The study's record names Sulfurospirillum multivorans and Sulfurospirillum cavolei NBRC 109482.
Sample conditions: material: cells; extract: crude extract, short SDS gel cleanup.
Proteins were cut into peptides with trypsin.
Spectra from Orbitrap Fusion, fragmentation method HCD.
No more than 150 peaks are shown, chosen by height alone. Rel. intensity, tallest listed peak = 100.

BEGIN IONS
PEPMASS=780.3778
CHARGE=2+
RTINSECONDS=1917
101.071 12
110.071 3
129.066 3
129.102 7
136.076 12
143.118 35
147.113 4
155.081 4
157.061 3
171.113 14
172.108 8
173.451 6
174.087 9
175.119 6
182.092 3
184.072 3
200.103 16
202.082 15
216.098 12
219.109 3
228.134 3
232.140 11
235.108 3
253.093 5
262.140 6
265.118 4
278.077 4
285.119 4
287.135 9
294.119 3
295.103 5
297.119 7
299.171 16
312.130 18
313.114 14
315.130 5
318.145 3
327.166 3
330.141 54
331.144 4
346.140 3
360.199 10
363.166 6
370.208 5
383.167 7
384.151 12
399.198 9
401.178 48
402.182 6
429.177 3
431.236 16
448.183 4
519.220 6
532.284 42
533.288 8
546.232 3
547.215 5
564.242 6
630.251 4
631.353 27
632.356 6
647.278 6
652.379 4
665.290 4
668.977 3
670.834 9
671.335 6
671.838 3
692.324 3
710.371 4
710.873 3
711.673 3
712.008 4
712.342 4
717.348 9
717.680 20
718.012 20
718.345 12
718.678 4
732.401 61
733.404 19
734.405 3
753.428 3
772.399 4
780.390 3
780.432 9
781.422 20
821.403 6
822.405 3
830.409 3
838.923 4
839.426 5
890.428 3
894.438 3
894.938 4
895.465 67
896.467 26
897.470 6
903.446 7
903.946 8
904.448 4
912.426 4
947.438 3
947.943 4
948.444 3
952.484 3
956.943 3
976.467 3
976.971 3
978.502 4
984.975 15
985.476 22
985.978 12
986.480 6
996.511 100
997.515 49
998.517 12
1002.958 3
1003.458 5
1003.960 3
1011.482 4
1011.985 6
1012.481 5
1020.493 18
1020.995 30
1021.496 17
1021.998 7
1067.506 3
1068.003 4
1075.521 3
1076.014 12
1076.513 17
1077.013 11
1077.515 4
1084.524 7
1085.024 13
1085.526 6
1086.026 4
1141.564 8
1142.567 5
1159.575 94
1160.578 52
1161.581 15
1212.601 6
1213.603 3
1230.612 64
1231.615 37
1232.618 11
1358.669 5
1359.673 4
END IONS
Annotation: 101.071 -> Imm-Q; 136.076 -> Imm-Y; 172.108 -> QA-CO internal; 174.087 -> a2+; 175.119 -> y1+; 184.072 -> b2-H2O+; 200.103 -> QA internal; 202.082 -> b2+; 216.098 -> SQ internal; 232.140 -> y2+; 235.108 -> AY internal; 265.118 -> YT internal; 287.135 -> SQA internal; 312.130 -> b3-H2O+; 313.114 -> b3-NH3+; 330.141 -> b3+; 331.144 -> b3+ isotope; 360.199 -> y3+; 363.166 -> QAY internal; 383.167 -> b4-H2O+; 384.151 -> b4-NH3+; 401.178 -> b4+; 402.182 -> b4+ isotope; 431.236 -> y4+; 532.284 -> y5+; 533.288 -> y5+ isotope; 546.232 -> b5-H2O+; 547.215 -> b5-NH3+; 564.242 -> b5+; 631.353 -> y6+; 632.356 -> y6+ isotope; 647.278 -> b6-H2O+; 665.290 -> b6+; 670.834 -> y12-H2O++; 671.335 -> y12-H2O++ isotope; 671.838 -> y12-H2O++ 2nd isotope; 732.401 -> y7+; 733.404 -> y7+ isotope; 734.405 -> y7+ 2nd isotope; 895.465 -> y8+; 896.467 -> y8+ isotope; 897.470 -> y8+ 2nd isotope; 978.502 -> y9-H2O+; 996.511 -> y9+; 997.515 -> y9+ isotope; 998.517 -> y9+ 2nd isotope; 1141.564 -> y10-H2O+; 1142.567 -> y10-H2O+ isotope; 1159.575 -> y10+; 1160.578 -> y10+ isotope; 1161.581 -> y10+ 2nd isotope; 1212.601 -> y11-H2O+; 1213.603 -> y11-H2O+ isotope; 1230.612 -> y11+; 1231.615 -> y11+ isotope; 1232.618 -> y11+ 2nd isotope; 1358.669 -> y12+; 1359.673 -> y12+ isotope
Leading candidate: NSQAYTYTVTAQGR
Reliability: 99%
Precursor mass error: +2.2 ppm
Matched intensity: 63%
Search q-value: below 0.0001
Source protein: RND efflux system, inner membrane transporter CmeB (SMUL_1360, A0AA86AKY8)
Residues: 228-241
Observed mass: 1558.741 Da
Residues the ladder does not order: N1-S2